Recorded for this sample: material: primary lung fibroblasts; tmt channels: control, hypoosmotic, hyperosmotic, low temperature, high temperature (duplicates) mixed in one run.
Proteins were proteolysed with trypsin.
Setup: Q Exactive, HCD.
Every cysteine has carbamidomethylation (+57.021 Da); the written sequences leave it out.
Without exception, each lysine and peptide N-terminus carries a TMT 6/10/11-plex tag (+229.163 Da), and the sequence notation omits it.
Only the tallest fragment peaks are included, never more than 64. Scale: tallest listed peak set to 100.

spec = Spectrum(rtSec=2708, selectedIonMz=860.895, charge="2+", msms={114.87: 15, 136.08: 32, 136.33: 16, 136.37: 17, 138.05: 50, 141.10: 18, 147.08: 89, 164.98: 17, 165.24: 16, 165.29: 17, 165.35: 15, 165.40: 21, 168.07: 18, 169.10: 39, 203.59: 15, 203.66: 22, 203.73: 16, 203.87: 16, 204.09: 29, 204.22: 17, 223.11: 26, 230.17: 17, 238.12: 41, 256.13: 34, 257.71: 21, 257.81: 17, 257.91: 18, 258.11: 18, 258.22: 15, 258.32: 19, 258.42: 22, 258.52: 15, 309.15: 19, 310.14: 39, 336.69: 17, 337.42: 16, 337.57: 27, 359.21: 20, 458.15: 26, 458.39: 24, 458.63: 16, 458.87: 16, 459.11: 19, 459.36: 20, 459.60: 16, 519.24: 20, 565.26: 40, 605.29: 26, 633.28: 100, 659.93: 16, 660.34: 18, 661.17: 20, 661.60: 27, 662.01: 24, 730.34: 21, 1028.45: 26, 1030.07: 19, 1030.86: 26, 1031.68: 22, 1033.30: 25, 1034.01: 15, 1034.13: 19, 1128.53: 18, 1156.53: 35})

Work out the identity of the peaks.
y1 +Q = 147.08, y2 +Y = 310.14, y5 +PAS = 565.26, b1 +E = 359.21, b2 +C = 519.24, b3 +N = 633.28, b4 +P = 730.34, b8 = 1156.53, a3 = 605.29, a8 = 1128.53, PAS-H2O internal = 238.12, PAS internal = 256.13, NPP internal = 309.15, immonium Y = 136.08, whole tag = 230.17

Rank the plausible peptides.
ECNPPNSQPASYQ
Chance of being right: 0.99
Alternatives: none in contention

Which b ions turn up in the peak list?
b1, b2, b3, b4 and b8.

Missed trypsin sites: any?
No, none.